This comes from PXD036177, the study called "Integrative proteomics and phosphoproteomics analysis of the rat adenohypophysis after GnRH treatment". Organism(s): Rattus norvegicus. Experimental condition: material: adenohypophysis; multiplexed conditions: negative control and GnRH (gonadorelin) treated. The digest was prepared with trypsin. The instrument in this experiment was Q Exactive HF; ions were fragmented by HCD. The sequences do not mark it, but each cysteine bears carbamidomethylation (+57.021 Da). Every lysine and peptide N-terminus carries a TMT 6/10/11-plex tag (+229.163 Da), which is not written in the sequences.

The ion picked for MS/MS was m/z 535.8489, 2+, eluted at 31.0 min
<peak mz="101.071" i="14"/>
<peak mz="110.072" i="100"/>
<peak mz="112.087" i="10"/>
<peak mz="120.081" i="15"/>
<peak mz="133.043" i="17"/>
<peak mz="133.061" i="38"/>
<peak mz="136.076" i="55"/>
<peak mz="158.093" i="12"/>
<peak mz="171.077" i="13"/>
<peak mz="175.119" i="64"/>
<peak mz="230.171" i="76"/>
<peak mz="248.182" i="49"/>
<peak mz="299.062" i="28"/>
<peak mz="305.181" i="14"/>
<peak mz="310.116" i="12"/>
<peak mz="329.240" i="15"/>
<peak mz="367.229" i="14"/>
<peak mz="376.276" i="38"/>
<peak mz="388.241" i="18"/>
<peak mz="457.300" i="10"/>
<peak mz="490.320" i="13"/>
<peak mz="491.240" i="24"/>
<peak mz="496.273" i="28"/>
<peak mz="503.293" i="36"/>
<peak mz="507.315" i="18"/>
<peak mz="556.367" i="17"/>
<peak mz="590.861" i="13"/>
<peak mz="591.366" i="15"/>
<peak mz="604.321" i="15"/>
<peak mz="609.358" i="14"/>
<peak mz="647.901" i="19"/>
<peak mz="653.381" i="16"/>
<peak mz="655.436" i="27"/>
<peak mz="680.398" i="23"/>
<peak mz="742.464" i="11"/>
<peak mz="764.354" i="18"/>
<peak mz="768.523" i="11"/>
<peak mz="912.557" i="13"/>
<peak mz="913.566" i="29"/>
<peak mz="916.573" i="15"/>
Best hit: VQVVLQR
ID confidence: 0.99
Other possibilities: none in contention
Modified residues: only the fixed ones | Monoisotopic mass: 1069.6811 Da | Mass error: +2.0 ppm | Share of listed intensity explained: 27% | Neutral mass: 1069.683 Da | Stretches of unproven order: none
Identified fragments: y1 at 175.12; y6 at 742.46; b1 at 329.24; b2 at 457.30; b3 at 556.37; b4 at 655.44; b5 at 768.52; y1-NH3 at 158.09; Imm-Q at 101.07; Imm-R-NH3 at 112.09; intact tag at 230.17